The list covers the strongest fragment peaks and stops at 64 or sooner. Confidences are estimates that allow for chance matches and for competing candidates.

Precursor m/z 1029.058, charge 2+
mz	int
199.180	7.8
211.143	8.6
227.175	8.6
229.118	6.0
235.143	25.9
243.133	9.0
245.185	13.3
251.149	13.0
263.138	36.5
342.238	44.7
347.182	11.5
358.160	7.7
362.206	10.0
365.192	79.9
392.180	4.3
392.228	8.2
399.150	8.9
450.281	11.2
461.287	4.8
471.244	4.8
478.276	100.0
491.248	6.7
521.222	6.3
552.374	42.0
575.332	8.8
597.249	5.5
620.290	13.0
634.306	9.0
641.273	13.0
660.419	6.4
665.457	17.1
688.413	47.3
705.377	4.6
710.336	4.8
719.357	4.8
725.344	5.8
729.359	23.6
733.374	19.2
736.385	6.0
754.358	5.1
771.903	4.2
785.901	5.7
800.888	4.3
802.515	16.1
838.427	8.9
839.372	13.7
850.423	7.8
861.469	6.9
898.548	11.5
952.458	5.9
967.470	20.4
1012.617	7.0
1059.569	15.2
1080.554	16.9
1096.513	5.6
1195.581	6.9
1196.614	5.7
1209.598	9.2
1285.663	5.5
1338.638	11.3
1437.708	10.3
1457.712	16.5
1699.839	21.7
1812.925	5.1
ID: VYVEELKPTPEGDLEILL (very high, 99%)
PTMs: none; Molecular formula: C95H153N19O31; Calculated mass: 2056.0980 Da; Share of listed intensity explained: 32%; Bonds covered: 12 of 17
Ion assignments: [(227.18, "y2-H2O"), (235.14, "a2"), (245.19, "y2"), (263.14, "b2"), (358.16, "internal-VEE"), (362.21, "b3"), (392.18, "internal-YVE"), (399.15, "internal-PEGD"), (471.24, "internal-VEEL"), (491.25, "b4"), (521.22, "internal-YVEE"), (597.25, "internal-PTPEGD"), (620.29, "b5"), (641.27, "internal-PEGDLE"), (705.38, "a6"), (729.36, "b13²⁺"), (733.37, "b6"), (785.90, "b14²⁺"), (850.42, "b15²⁺"), (861.47, "b7"), (1059.57, "b9"), (1285.66, "b11"), (1457.71, "b13"), (1699.84, "b15"), (1812.93, "b16")]

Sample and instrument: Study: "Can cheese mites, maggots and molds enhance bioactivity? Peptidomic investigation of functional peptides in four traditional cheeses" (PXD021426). Organisms in this study: Bos taurus and Ovis aries. Conditions of this sample: material: cheese; extract: water extract, Folch upper phase, C18 SPE peptides. The enzyme used for digestion was trypsin. Spectra were acquired on Q Exactive.